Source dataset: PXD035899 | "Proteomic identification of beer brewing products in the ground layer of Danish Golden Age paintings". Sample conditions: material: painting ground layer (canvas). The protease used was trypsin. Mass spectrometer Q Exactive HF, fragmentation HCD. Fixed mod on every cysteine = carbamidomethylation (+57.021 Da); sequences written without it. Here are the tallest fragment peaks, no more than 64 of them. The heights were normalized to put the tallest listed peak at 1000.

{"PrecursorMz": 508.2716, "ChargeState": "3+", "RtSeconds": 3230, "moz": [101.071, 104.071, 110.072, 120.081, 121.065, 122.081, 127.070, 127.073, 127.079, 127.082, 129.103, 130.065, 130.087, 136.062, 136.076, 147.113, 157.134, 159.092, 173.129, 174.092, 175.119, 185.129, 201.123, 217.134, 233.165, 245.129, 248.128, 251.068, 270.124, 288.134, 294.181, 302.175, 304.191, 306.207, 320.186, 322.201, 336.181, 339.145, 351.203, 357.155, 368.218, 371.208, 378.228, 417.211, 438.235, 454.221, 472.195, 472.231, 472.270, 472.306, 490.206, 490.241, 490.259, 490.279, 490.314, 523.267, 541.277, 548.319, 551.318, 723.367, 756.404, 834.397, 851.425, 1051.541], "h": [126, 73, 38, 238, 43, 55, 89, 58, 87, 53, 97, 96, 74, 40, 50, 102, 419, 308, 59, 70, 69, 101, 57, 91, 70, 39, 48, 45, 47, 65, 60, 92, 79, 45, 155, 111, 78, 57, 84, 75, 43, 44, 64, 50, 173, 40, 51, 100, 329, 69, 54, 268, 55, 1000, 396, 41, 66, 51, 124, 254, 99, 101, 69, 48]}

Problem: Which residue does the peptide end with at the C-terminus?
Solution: Lysine, K.

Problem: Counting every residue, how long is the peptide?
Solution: The peptide has 14 residues.

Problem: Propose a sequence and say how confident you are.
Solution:
1. AIWTSIQGDLSGFK (confidence 99%)

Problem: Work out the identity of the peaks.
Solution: 157.13 = a2, 159.09 = imm W, 723.37 = y7, 120.08 = imm F, 438.24 = y4, 101.07 = imm Q, 551.32 = y5, 147.11 = y1, 834.40 = y8-NH3, 185.13 = b2, 129.10 = y1-H2O, 351.20 = y3, 130.09 = y1-NH3, 851.43 = y8, 541.28 = b5-H2O, 294.18 = y2, 417.21 = y8-H2O++, 1051.54 = y10, 371.21 = b3

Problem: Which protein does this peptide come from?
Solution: Grain softness protein (Gsp1B, Q43659, Triticum aestivum), residues 113 to 126; it is shared, with other genes numbering 10.

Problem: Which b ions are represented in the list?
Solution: b2 and b3.